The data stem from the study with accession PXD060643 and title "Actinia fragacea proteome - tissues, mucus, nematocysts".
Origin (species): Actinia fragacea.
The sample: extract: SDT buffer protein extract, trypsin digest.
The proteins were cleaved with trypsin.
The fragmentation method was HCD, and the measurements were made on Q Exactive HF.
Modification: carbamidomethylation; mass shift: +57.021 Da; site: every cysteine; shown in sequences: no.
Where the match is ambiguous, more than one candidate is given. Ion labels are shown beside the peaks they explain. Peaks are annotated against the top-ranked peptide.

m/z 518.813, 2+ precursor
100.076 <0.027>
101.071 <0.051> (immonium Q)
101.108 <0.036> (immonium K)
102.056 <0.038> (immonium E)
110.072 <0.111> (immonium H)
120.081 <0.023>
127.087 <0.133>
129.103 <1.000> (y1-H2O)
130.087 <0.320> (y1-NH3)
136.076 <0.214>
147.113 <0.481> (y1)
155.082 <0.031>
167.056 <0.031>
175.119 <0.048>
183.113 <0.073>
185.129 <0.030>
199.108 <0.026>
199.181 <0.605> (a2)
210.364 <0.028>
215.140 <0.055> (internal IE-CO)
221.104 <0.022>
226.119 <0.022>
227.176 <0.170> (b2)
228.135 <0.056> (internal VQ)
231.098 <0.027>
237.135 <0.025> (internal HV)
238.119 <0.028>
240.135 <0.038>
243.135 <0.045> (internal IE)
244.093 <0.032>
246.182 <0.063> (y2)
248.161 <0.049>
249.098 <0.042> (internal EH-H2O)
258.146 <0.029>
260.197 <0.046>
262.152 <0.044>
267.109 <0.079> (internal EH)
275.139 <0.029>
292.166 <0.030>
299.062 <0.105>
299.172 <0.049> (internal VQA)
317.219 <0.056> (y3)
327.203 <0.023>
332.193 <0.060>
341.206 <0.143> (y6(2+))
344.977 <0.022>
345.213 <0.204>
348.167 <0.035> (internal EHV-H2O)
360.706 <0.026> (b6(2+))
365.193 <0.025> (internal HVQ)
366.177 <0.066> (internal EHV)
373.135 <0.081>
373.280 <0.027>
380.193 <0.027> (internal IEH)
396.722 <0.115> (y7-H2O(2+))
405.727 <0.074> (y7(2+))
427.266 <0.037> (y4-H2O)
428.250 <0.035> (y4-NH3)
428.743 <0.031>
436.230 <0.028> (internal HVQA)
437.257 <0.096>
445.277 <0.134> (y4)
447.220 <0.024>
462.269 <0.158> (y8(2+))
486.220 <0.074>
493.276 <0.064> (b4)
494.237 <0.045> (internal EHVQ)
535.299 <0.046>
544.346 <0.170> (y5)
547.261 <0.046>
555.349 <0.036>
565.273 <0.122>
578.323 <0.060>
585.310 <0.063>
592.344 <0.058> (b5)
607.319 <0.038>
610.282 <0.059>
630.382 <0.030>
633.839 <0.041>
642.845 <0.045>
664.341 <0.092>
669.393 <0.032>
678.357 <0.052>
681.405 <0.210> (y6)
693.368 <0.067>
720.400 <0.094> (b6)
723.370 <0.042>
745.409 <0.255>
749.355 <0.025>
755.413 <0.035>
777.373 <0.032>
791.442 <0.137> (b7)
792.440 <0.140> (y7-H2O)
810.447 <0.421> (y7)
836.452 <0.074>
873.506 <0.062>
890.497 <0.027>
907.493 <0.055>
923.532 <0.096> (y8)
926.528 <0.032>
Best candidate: IIEHVQAVK [0.99]
PTMs: none; Chemical formula: C47H81N13O13; Protein: ADAM10 endopeptidase (LOC116291980, A0A6P8HQW9); Neutral mass: 1035.611 Da; Order not shown by the fragments: none